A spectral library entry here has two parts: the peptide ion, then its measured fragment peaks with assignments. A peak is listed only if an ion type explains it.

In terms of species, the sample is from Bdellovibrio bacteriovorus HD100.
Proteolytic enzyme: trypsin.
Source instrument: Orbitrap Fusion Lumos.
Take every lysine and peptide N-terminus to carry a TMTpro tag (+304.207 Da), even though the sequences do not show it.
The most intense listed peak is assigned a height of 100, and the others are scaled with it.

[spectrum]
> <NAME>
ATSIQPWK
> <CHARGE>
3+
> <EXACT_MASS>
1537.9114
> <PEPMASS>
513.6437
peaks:
- 305.214;42 = tag ion
- 310.690;13 = y2-NH3 2+
- 367.730;14 = y3 2+
- 376.251;18 = b1
- 451.319;100 = y1
- 546.319;35 = b3-H2O
- 564.329;69 = b3
- 637.397;40 = y2
- 677.419;25 = b4
- 734.451;43 = y3
- 805.475;16 = b5
Probability correct: 0.99

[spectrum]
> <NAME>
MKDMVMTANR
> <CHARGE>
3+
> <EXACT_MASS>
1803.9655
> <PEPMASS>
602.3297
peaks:
- 272.135;15 = y2-NH3
- 305.214;24 = tag ion
- 343.173;10 = y3-NH3
- 360.197;17 = y3
- 408.259;14 = a1
- 436.255;23 = b1
- 444.219;11 = y4-NH3
- 461.245;21 = y4
- 492.294;100 = b3 2+
- 557.815;65 = b4 2+
- 592.285;27 = y5
- 596.653;12 = precursor-NH3 3+
- 607.350;76 = b5 2+
- 672.870;44 = b6 2+
- 685.363;21 = y9 2+
- 691.353;17 = y6
- 714.388;23 = b7-H2O 2+
- 723.393;20 = b7 2+
- 758.909;21 = b8 2+
- 919.408;9 = y8-H2O
- 937.417;28 = y8
Probability correct: 0.99

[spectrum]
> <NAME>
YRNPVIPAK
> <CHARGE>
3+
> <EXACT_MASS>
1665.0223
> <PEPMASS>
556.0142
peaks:
- 136.076;100 = imm(Y)
- 305.214;12 = tag ion
- 310.209;14 = y3 2+
- 312.693;17 = b2 2+
- 361.199;7 = b3-NH3 2+
- 369.714;15 = b3 2+
- 418.241;19 = b4 2+
- 451.320;58 = y1
- 467.775;60 = b5 2+
- 522.356;26 = y2
- 524.317;31 = b6 2+
- 607.351;5 = b2-NH3
- 619.413;91 = y3
- 624.379;4 = b2
- 721.396;37 = b3-NH3
- 732.492;14 = y4
- 818.451;5 = b4-NH3
- 906.548;14 = a5
- 917.515;10 = b5-NH3
- 928.621;5 = y6
- 934.542;21 = b5
- 1019.632;47 = a6
- 1030.600;7 = b6-NH3
- 1047.626;40 = b6
- 1187.722;8 = a8
- 1215.719;5 = b8
Probability correct: 0.99

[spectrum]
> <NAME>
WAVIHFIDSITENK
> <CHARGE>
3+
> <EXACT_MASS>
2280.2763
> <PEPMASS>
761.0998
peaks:
- 110.071;49 = imm(H)
- 233.164;3 = internal FI-CO
- 251.149;3 = internal IH
- 257.139;4 = internal HF-CO
- 261.159;3 = internal FI
- 285.133;7 = internal HF
- 305.213;8 = tag ion
- 398.218;5 = internal IHF
- 451.319;21 = y1
- 456.273;100 = b5 2+
- 463.297;3 = a1
- 491.293;9 = b1
- 513.243;6 = internal HFID
- 529.808;41 = b6 2+
- 562.330;26 = b2
- 565.361;26 = y2
- 586.349;13 = b7 2+
- 643.862;30 = b8 2+
- 661.397;66 = b3
- 678.372;20 = b9-H2O 2+
- 687.380;7 = b9 2+
- 687.881;8 = b9 2+ 13C
- 694.403;18 = y3
- 774.481;96 = b4
- 778.424;3 = y4-NH3
- 785.443;3 = b11-H2O 2+
- 785.940;5 = b11-H2O 2+ 13C
- 795.451;43 = y4
- 883.548;2 = a5
- 890.520;2 = y5-H2O
- 908.535;7 = y5
- 911.539;9 = b5
- 995.566;11 = y6
- 1058.607;2 = b6
- 1110.590;13 = y7
- 1223.679;8 = y8
- 1370.749;5 = y9
- 1507.802;2 = y10
Probability correct: 0.99